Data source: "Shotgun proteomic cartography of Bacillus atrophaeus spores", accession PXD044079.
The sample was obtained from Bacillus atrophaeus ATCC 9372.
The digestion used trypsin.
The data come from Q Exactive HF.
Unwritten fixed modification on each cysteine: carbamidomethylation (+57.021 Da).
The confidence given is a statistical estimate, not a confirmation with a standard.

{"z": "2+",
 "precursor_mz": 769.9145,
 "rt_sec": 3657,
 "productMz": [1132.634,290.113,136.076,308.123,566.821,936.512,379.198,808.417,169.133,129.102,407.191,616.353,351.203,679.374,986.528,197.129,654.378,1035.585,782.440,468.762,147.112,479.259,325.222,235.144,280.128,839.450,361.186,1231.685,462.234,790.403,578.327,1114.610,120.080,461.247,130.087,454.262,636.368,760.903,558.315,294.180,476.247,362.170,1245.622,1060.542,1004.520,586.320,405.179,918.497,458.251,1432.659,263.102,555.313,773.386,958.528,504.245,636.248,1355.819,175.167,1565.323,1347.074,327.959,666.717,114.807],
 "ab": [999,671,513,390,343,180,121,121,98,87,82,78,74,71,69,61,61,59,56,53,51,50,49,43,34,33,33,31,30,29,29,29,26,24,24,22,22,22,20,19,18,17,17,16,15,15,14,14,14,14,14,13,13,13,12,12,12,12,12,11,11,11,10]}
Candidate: GSYVPVKETVQGFK (prob. 0.99)
Chemical formula: C71H111N17O21; Calculated monoisotopic mass: 1537.8140 Da; Matched intensity: 88%; Measured neutral mass: 1537.814 Da; Order not fixed by the main ion series: G1-Y3
Marked peaks:
F immonium: 120.080
y1-H2O: 129.102
y1-NH3: 130.087
Y immonium: 136.076
y1: 147.112
int. VP-CO: 169.133
int. VP: 197.129
a3: 280.128
b3-H2O: 290.113
y2: 294.180
b3: 308.123
int. PVK: 325.222
y3: 351.203
a4: 379.198
b4: 407.191
int. PVKE: 454.262
y4-H2O: 461.247
y4-NH3: 462.234
y8 2+: 468.762
a5: 476.247
y4: 479.259
b5: 504.245
int. PVKET: 555.313
y10 2+: 566.821
y5: 578.327
y11 2+: 616.353
int. PVKETV: 654.378
y6: 679.374
precursor-H2O 2+: 760.903
y7-H2O: 790.403
y7: 808.417
y8-H2O: 918.497
y8: 936.512
y9: 1035.585
y10: 1132.634